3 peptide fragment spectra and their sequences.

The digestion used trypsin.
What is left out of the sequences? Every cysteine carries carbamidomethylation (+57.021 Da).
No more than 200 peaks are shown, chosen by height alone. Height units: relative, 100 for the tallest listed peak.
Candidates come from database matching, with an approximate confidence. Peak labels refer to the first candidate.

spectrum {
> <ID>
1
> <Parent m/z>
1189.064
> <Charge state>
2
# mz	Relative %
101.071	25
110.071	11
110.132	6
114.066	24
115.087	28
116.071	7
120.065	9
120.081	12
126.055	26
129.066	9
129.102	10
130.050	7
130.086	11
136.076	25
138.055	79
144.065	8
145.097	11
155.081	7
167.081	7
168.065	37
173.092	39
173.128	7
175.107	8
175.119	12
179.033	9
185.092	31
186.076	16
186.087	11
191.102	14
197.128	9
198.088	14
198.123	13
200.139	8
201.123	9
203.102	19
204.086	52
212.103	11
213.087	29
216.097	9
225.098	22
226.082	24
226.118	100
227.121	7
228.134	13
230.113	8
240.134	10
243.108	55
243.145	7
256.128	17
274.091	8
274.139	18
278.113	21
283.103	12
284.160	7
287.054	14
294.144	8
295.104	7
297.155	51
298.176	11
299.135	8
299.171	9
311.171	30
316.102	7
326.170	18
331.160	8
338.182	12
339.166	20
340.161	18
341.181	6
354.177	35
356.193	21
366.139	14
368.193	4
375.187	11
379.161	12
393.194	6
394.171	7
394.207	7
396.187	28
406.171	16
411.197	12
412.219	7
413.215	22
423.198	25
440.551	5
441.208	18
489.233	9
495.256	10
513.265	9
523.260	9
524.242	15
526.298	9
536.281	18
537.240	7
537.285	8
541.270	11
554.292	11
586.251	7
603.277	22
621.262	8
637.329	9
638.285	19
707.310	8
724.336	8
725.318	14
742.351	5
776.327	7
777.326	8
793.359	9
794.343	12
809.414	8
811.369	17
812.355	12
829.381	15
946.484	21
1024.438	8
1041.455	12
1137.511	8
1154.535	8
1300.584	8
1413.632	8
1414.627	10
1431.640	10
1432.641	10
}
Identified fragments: 101.071: a1, 120.065: y1, 136.076: imm. Y, 173.092: y2-18, 191.102: y2, 198.088: int(AGS-18), 216.097: int(AGS), 225.098: b2-18, 226.082: b2-17, 243.108: b2, 274.139: y3-18, 297.155: int(PQA), 299.171: int(IGQ), 326.170: int(PDI), 338.182: b3-18, 339.166: b3-17, 340.161: int(NPQ), 354.177: int(PQAG), 356.193: b3, 375.187: y4-18, 393.194: y4, 396.187: b4-17, 411.197: int(NPQA), 413.215: b4, 441.208: int(PQAGS), 489.233: int(PDIY), 523.260: b5-18, 524.242: b5-17, 541.270: b5, 554.292: int(PQAGSI), 603.277: int(PDIYN), 638.285: b6-17, 724.336: b7-18, 725.318: b7-17, 742.351: b7, 811.369: b8-18, 812.355: b8-17, 829.381: b8, 946.484: y10, 1024.438: b10-17, 1041.455: b10, 1137.511: b11-17, 1154.535: b11, 1300.584: b12-17, 1413.632: b13-18, 1414.627: b13-17, 1431.640: b13, 1432.641: b13 13C
Best match: QNIGQNSSPDIYNPQAGSITTAT 90%
Monoisotopic mass: 2376.1193 Da
Explained intensity: 43%
Cleavages seen: 12 of 22
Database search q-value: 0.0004
Precursor neutral mass: 2376.113 Da
Residues the ladder does not order: Q1-N2, N6-S7, P9-D10, Y12-N13, P14-I19

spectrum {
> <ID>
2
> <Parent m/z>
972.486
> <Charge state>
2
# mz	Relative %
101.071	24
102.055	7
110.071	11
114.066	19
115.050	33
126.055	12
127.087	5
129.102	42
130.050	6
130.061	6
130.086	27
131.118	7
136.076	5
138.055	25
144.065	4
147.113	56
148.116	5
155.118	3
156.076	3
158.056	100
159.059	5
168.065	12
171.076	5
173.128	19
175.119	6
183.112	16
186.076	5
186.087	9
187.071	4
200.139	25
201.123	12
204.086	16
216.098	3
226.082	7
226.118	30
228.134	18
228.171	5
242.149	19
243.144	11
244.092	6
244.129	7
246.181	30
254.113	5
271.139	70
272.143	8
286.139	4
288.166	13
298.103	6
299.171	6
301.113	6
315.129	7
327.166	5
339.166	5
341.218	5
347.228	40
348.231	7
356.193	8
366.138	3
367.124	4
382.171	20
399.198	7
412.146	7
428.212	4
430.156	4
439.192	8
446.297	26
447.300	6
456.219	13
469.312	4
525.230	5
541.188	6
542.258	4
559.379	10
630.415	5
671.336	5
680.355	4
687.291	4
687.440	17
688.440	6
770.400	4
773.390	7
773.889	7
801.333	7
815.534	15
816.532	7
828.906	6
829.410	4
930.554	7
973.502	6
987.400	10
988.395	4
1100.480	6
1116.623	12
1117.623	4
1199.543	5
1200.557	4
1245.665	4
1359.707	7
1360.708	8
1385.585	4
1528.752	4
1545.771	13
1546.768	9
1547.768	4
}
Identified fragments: 101.071: imm. Q, 102.055: imm. E, 129.102: y1-18, 130.061: a1, 130.086: y1-17, 147.113: y1, 148.116: y1 13C, 158.056: b1, 159.059: b1 13C, 173.128: int(VT-28), 183.112: int(VT-18), 186.087: int(QG), 187.071: int(GE), 201.123: int(VT), 216.098: int(EN-28), 226.082: int(EN-18), 228.171: y2-18, 242.149: int(LQ), 243.144: a2, 244.092: int(EN), 244.129: int(DK), 246.181: y2, 254.113: b2-17, 271.139: b2, 272.143: b2 13C, 299.171: int(LQG), 301.113: int(GEN), 315.129: int(QGE), 341.218: int(GAIV), 347.228: y3, 348.231: y3 13C, 382.171: b3-17, 399.198: b3, 428.212: int(LQGE), 430.156: int(GENE), 439.192: b4-17, 446.297: y4, 447.300: y4 13C, 456.219: b4, 559.379: y5, 630.415: y6, 680.355: y13(2+), 687.440: y7, 688.440: y7 13C, 773.390: y15(2+), 773.889: y15(2+) 13C, 815.534: y8, 816.532: y8 13C, 828.906: y16-17(2+), 829.410: y16-17(2+) 13C, 930.554: y9, 1116.623: y11, 1117.623: y11 13C, 1245.665: y12, 1359.707: y13, 1360.708: y13 13C, 1385.585: b13, 1528.752: y15-17, 1545.771: y15, 1546.768: y15 13C, 1547.768: y15 13C2
Best match: [Carbamyl]-NLQGENEGEDKGAIVTVK 90%
Monoisotopic mass: 1942.9596 Da
Explained intensity: 69%
Cleavages seen: 16 of 17
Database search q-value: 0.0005
Precursor neutral mass: 1942.957 Da
Residues the ladder does not order: G8-E9

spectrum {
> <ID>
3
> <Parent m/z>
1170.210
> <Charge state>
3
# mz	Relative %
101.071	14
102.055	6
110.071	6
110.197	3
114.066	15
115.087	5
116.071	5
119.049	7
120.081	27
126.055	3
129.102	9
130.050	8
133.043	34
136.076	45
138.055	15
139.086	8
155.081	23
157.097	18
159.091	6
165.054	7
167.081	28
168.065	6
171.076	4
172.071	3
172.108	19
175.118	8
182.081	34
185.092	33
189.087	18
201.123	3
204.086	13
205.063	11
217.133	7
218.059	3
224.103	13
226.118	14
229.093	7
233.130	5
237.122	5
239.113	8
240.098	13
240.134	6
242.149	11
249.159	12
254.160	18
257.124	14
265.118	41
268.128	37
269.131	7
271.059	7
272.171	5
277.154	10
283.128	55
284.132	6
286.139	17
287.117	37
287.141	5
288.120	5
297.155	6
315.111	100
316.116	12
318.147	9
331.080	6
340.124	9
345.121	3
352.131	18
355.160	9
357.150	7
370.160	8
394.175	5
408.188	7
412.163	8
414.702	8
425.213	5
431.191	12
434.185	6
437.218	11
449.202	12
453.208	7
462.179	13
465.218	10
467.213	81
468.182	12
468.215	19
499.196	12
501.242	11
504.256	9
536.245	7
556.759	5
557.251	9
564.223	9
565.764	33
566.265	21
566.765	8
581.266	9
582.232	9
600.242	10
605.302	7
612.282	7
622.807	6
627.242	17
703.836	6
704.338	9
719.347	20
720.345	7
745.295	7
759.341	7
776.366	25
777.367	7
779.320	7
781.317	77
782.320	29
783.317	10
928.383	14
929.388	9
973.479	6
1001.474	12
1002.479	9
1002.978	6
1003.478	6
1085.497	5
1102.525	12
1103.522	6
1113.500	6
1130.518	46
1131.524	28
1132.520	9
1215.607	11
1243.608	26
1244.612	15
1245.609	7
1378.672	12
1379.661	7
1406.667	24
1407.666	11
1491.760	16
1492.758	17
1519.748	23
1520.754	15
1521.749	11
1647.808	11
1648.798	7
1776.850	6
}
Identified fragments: 101.071: imm. Q, 102.055: imm. E, 120.081: imm. F, 133.043: imm. C(cam), 136.076: imm. Y, 155.081: int(GP), 157.097: int(PS-28), 167.081: int(PS-18), 171.076: int(ST-18), 172.071: int(NG), 182.081: y1, 185.092: int(PS), 189.087: int(ST), 205.063: int(GM[Oxidation]), 218.059: int(GC), 226.118: int(PQ), 229.093: int(GNG), 242.149: int(IQ), 249.159: int(IY-28), 254.160: b2, 257.124: int(QQ), 265.118: y2-18, 268.128: int(PST-18), 269.131: int(PST-18) 13C, 277.154: int(IY), 283.128: y2, 284.132: y2 13C, 286.139: int(PST), 287.141: int(PST) 13C, 315.111: int(PGC), 316.116: int(PGC) 13C, 318.147: int(GM[Oxidation]I), 345.121: int(CPS), 352.131: int(FGM[Oxidation]), 355.160: int(PQE), 357.150: int(QGNG), 370.160: y3, 412.163: int(PGCP), 449.202: y4-18, 462.179: int(FPGC), 465.218: int(IFGM[Oxidation]), 467.213: y4, 468.215: y4 13C, 499.196: int(PGCPS), 501.242: b9(2+), 504.256: b4, 556.759: b10-18(2+), 557.251: b10-17(2+), 565.764: b10(2+), 566.265: b10(2+) 13C, 566.765: b10(2+) 13C2, 600.242: int(PGCPST), 605.302: b5, 627.242: y5, 703.836: b12(2+), 704.338: b12(2+) 13C, 719.347: b6, 720.345: b6 13C, 759.341: b7-17, 776.366: b7, 777.367: b7 13C, 781.317: y7, 782.320: y7 13C, 783.317: y7 13C2, 928.383: y8, 929.388: y8 13C, 973.479: a9, 1001.474: b9, 1002.479: b9 13C, 1003.478: b9 13C2, 1102.525: a10, 1103.522: a10 13C, 1113.500: b10-17, 1130.518: b10, 1131.524: b10 13C, 1132.520: b10 13C2, 1215.607: a11, 1243.608: b11, 1244.612: b11 13C, 1245.609: b11 13C2, 1378.672: a12, 1406.667: b12, 1407.666: b12 13C, 1491.760: a13, 1492.758: a13 13C, 1519.748: b13, 1520.754: b13 13C, 1521.749: b13 13C2, 1647.808: b14, 1648.798: b14 13C
Best match: RPSYTNGPQEIYIQQGNGIFGM[Oxidation]IFPGCPSTY 99%
Monoisotopic mass: 3507.6228 Da
Explained intensity: 78%
Cleavages seen: 18 of 30
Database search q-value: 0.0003
Precursor neutral mass: 3507.608 Da
Residues the ladder does not order: R1-P2, S3-Y4, P8-Q9, Q15-I23, P25-G26